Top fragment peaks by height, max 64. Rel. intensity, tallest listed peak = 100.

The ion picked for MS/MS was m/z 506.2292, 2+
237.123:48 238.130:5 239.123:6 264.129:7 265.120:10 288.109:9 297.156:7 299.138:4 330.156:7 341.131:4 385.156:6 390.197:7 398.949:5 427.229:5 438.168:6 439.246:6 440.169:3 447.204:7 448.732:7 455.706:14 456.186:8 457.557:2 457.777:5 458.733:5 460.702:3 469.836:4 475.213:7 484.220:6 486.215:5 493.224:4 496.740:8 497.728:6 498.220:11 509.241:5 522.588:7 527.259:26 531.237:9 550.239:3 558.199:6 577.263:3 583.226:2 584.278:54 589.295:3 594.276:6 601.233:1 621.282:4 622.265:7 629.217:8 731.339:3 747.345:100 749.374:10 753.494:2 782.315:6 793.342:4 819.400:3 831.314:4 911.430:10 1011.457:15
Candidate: TYYGHGADK
Posterior probability: 99%
Next best: none in contention
PTMs: none
Formula: C45H62N12O15
Calculated monoisotopic mass: 1010.4458 Da
Backbone bonds with an ion: 5 of 8
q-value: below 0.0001
From protein: Small ribosomal subunit protein uS19 (rpsS, Q57CR2)
Residues: 79-87
Neutral mass: 1010.444 Da
Order taken from the database: G6-K9
Labelled peaks: 237.123 -> a2, 264.129 -> y5++, 265.120 -> b2, 390.197 -> y4, 455.706 -> y8++, 509.241 -> y5-H2O, 527.259 -> y5, 584.278 -> y6, 622.265 -> b5, 747.345 -> y7, 1011.457 -> precursor

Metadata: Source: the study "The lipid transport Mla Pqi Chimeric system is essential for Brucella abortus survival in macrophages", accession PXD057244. The sample was obtained from Brucella abortus. Sample conditions: material: cell lysate; extract: Strep-tag affinity pull-down of MpcA (MagStrep XT beads). Protein digestion was performed with trypsin. These spectra were measured on timsTOF Pro.